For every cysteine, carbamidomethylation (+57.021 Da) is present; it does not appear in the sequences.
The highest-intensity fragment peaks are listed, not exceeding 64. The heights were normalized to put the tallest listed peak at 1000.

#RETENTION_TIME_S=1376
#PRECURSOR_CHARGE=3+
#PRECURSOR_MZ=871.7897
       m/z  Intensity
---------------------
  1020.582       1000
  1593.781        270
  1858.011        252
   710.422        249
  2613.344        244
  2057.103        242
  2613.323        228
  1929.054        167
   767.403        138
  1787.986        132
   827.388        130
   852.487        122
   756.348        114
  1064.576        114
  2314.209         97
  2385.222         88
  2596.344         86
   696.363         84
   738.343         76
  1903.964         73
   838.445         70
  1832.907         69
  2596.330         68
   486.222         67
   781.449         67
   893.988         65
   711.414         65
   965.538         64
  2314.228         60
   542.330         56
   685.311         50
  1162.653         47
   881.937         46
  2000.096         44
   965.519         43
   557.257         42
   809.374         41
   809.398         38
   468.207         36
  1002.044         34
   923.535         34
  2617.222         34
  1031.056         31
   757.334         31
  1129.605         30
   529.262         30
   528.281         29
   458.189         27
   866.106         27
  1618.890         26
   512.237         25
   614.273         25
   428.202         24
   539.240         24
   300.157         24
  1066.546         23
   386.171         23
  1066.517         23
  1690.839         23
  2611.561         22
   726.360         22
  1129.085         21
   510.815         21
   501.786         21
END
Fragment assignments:
  542.330 y6
  710.422 y8 +PA
  781.449 y9 +A
  852.487 y10 +A
  923.535 y11 +A
  1020.582 y12 +P
  1162.653 y14 +AA
  1618.890 y18
  893.988 y20^2+ +PA
  1858.011 y21 +A
  1929.054 y22 +A
  2000.096 y23 +A
  2057.103 y24 +G
  1064.576 y25^2+ +A
  1129.085 y26^2+ +E
  2314.209 y27 +G
  2385.222 y28 +A
  300.157 b3 +EVA
  486.222 b5 +GE
  557.257 b6 +A
  614.273 b7 +G
  685.311 b8 +A
  756.348 b9 +A
  827.388 b10 +A
  1066.517 b13 +PAA
  726.360 b16^2+ +KQE
  1593.781 b18 +AA
  1690.839 b19 +P
  1832.907 b21 +AA
  1903.964 b22 +A
  468.207 b5-H2O
  539.240 b6-H2O
  738.343 b9-H2O
  809.374 b10-H2O
  529.262 a6
  866.106 precursor-NH3^3+
  2613.344 precursor
Candidate peptides: {"EVAGEAGAAAPAAKQEAAPAAAPAPAAGVK": "99%"}
Modified residues: none
Chemical formula: C113H185N33O38
Calculated monoisotopic mass: 2612.3558 Da
Error: -3.3 ppm
Share of listed intensity explained: 73%
Backbone bonds with an ion: 18 of 29
Protein: Dihydrolipoyllysine-residue acetyltransferase component of pyruvate dehydrogenase complex (aceF, P06959)
Location: 178-207
Neutral mass: 2612.347 Da
Cleavage: one end was not made by the enzyme
Residues whose order the peaks leave open: E1-V2, P11-A12, K14-E16, P23-A24, P25-K30

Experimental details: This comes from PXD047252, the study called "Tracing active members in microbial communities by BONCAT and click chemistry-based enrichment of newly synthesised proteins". Species listed for the study: Saccharomyces cerevisiae and Escherichia coli str. K-12 substr. W3110. The sample: extract: newly synthesised protein eluate (amino acid-blocked streptavidin beads). Digestion protease: trypsin. Measurements were performed with Bruker Daltonics timsTOF series as the instrument.